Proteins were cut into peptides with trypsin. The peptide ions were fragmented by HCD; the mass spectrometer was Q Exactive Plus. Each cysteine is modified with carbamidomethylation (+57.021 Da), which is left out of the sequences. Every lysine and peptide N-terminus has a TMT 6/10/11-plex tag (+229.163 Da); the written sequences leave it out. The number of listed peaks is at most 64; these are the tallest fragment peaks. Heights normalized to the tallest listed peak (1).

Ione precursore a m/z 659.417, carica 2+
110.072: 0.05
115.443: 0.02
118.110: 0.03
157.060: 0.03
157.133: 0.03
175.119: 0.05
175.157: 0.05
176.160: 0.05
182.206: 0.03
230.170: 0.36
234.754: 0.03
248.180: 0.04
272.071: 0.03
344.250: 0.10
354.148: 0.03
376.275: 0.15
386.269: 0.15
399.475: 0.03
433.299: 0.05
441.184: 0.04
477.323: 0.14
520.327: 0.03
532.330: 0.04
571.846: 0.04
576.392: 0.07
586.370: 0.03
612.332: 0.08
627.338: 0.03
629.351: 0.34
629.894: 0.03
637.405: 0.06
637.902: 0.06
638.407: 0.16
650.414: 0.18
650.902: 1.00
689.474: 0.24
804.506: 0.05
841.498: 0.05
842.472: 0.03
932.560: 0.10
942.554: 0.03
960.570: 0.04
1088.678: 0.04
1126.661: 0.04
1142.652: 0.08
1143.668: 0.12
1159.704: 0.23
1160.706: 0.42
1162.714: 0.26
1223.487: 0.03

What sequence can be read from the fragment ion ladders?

At charge 2+, a precursor m/z of 659.417 gives a neutral mass of 1316.819 Da.

y series, read from the C-terminus, starting from water plus a proton (19.018):
y1 376.275: +357.257 = K(+229.16)
y2 477.323: +101.048 = T
y3 576.392: +99.069 = V
y4 689.474: +113.082 = L/I
y5 804.506: +115.032 = D
y6 932.560: +128.054 = Q
From the last y ion up to MH+: 385.27 = R with the terminal +229.16

b ions, from the N-terminus, starting at a proton (1.007):
b1 386.269: +385.262 = R with the terminal +229.16
b3 629.351: +243.082 = a gap that may be D + Q, or E + N, or G + W (this step gives no order)
b5 841.498: +212.147 = a gap that may be L/I + V (this step gives no order)
b6 942.554: +101.056 = T
From the final b ion to the whole peptide (MH+ minus water): 357.26 = K(+229.16)

Record: peptide RQDLVTK, matched; mass 1316.818 Da, calculated. The steps do not tell L from I, so the letters chosen there are not shown by the ladders.

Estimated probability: 99%
Identified fragments:
whole tag	230.17
y1	376.28
b1	386.27
y2	477.32
y3	576.39
b3-NH3	612.33
b3	629.35
precursor-H2O++	650.41
precursor-NH3++	650.90
y4	689.47
y5	804.51
b5	841.50
y6	932.56
b6	942.55